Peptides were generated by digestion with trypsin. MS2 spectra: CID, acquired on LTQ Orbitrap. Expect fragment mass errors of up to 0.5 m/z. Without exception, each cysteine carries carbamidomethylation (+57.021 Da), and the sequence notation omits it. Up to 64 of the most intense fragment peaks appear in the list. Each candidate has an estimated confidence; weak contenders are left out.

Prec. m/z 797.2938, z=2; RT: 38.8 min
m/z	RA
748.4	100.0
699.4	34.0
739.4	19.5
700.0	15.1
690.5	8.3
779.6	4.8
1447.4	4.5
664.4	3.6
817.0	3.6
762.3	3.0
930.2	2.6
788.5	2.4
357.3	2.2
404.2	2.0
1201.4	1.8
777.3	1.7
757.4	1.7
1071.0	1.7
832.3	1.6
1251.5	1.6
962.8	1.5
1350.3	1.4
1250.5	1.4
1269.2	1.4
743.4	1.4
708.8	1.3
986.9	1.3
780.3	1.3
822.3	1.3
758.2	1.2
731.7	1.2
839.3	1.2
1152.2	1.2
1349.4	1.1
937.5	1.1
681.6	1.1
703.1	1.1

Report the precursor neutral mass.
Multiplying (m/z − 1.00728) by 2 gives a neutral mass of 1592.573 Da.

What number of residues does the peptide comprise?
Residues: 14.

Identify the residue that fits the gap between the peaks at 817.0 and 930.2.
Difference 113.2, in line with leucine or isoleucine (L/I) (residue mass 113.1).

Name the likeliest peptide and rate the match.
HGAS[Phospho]S[Phospho]GCLGTMEVK (near certain)

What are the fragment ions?
y6	664.4
y12(2+)	700.0
b7	817.0
b8	930.2
b13	1447.4
y3-18	357.3
b8-98	832.3
b13-98	1349.4
precursor-98(2+)	748.4
precursor-18(2+)	788.5

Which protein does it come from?
Partitioning defective 6 homolog beta (Pard6b, Q9JK83), residues 7 to 20.

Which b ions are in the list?
b7, b8 and b13.

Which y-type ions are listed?
y6 and y12.